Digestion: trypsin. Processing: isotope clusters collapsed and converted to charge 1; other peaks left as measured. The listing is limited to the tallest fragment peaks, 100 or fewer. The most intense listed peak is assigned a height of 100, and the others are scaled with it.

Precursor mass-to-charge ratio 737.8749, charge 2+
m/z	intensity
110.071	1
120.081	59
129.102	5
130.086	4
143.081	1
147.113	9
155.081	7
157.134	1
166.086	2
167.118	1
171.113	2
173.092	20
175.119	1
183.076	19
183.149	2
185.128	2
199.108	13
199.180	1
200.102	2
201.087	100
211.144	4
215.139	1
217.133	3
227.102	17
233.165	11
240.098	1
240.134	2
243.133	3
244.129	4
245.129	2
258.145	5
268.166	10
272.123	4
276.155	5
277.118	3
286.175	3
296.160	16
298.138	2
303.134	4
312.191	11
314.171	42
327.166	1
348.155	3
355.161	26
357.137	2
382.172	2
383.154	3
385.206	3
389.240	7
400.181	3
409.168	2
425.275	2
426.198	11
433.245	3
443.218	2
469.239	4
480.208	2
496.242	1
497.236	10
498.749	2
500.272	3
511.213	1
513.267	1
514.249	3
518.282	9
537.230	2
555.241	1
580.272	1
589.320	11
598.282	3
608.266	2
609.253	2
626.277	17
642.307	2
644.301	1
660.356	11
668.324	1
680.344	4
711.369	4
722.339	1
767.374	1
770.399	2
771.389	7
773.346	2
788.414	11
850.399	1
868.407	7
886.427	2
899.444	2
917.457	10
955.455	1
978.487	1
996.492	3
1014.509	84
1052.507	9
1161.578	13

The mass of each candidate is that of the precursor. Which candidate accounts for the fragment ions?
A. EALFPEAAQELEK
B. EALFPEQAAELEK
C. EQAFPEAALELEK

It is B, EALFPEQAAELEK. For the b and y ions, the match counts are 10 for A, 13 for B and 6 for C.

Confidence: confident, 99%
Explained peaks: b(2) = 201.087 | y(9) = 1014.509 | imm(F) = 120.081 | b(3) = 314.171 | PEQ internal = 355.161 | a(2) = 173.092 | b(2)-18 = 183.076 | PE internal = 227.102 | PEQAAE internal = 626.277 | b(3)-18 = 296.160 | y(10) = 1161.578 | PE-28 internal = 199.108 | y(6) = 660.356 | y(5) = 589.320 | PEQA internal = 426.198 | y(7) = 788.414 | PEQAA internal = 497.236 | y(8) = 917.457 | y(4) = 518.282 | y(1) = 147.113 | y(3) = 389.240 | y(7)-17 = 771.389 | y(2) = 276.155 | y(2)-18 = 258.145 | y(1)-18 = 129.102 | y(1)-17 = 130.086 | AAE internal = 272.123 | EQAA internal = 400.181 | y(9)-18 = 996.492 | a(3) = 286.175 | y(4)-18 = 500.272 | AAEL internal = 385.206 | EL internal = 243.133 | FP-28 internal = 217.133 | FP internal = 245.129 | y(8)-18 = 899.444 | b(8) = 886.427 | AL internal = 185.128 | QA internal = 200.102 | y(9)-18^2 = 498.749 | y(7)-18 = 770.399 | EL-28 internal = 215.139 | AL-28 internal = 157.134 | AA internal = 143.081